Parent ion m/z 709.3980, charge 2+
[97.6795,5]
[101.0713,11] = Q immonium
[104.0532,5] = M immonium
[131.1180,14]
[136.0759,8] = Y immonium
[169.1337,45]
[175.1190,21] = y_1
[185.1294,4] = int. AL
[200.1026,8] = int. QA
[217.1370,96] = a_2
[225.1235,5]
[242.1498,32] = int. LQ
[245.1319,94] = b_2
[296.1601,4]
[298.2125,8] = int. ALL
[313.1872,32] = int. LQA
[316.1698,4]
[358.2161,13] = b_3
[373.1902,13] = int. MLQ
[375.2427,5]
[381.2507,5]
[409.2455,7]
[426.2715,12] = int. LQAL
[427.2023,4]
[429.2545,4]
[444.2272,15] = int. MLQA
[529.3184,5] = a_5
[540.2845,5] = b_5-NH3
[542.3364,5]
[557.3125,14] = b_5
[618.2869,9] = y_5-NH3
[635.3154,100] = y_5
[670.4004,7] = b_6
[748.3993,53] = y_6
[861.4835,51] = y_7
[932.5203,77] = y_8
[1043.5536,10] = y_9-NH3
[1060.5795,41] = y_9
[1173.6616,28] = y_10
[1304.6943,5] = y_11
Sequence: IMLQALLPYAER
Estimated confidence: high
Modified residues: none; Chemical formula: C65H108N16O17S; Calculated monoisotopic mass: 1416.7799 Da; Error: +1.1 ppm; Observed mass: 1416.781 Da

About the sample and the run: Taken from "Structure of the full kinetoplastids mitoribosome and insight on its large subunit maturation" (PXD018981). Species listed for the study: Leishmania tarentolae and Trypanosoma cruzi cruzi. The peptides result from digestion with trypsin. Instrument: Q Exactive (fragmentation by HCD).